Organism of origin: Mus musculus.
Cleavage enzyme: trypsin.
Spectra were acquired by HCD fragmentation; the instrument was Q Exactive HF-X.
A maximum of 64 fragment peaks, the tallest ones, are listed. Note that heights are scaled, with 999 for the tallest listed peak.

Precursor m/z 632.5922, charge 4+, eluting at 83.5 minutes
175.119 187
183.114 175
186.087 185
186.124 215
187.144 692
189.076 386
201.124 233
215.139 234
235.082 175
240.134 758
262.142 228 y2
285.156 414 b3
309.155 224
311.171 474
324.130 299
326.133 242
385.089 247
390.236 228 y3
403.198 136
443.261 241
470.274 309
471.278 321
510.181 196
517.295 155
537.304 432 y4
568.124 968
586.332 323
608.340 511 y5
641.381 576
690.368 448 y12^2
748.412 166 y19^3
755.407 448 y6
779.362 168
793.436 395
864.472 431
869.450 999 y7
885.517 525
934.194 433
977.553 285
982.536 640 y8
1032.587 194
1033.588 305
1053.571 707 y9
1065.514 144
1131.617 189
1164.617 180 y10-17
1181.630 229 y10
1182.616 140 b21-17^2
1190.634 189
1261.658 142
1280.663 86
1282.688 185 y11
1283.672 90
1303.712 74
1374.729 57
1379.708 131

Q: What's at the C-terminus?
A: Lysine [K].

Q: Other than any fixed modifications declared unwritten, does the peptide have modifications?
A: No reportable modification.

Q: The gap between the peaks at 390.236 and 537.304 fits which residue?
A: The observed gap, 147.068, agrees with the residue mass of phenylalanine (F), 147.068.

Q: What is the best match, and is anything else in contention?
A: GNLANVIRYFPTQALNFAFKDK (prob. 99%)

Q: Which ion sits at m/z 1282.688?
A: Identity of m/z 1282.688: y11 - the last 11 residues (TQALNFAFKDK), charge 1+.